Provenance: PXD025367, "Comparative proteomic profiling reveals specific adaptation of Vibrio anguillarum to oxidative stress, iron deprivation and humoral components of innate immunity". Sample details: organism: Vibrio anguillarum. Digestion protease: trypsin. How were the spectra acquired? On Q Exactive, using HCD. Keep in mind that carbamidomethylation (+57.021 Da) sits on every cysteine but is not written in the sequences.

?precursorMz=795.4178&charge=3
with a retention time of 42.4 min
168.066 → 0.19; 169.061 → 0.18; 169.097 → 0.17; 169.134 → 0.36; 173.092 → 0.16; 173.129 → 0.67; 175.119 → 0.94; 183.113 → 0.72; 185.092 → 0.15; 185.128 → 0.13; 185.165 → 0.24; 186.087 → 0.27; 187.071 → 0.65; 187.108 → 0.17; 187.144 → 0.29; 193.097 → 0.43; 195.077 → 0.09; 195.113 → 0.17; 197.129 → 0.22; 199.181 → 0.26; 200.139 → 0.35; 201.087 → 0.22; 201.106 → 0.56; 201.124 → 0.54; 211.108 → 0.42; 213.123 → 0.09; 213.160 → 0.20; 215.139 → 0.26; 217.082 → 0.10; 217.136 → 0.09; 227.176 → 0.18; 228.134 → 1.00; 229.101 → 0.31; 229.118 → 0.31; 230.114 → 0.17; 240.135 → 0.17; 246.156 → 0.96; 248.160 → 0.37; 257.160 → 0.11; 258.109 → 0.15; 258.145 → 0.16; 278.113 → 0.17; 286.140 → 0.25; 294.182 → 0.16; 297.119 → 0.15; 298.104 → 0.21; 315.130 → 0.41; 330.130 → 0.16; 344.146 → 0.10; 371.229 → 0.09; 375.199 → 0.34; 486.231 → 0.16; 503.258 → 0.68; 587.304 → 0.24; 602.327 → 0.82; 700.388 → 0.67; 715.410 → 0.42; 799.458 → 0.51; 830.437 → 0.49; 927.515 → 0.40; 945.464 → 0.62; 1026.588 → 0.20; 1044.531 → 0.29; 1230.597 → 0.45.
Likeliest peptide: KLETDLVQVQGEVDDIVQEAR
Assignment confidence: 0.99
Mass error: +3.6 ppm | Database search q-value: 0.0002 | Neutral mass: 2383.232 Da
Labelled peaks: 175.12 -> y1, 246.16 -> y2, 286.14 -> int(GEV), 297.12 -> int(QGE-H2O), 315.13 -> int(QGE), 330.13 -> int(VDD), 344.15 -> int(EVD), 371.23 -> b3, 375.20 -> y3, 486.23 -> y4-NH3, 503.26 -> y4, 587.30 -> b5, 602.33 -> y5, 700.39 -> b6, 715.41 -> y6, 799.46 -> b7, 830.44 -> y7, 927.52 -> b8, 945.46 -> y8, 1026.59 -> b9, 1044.53 -> y9, 1230.60 -> y11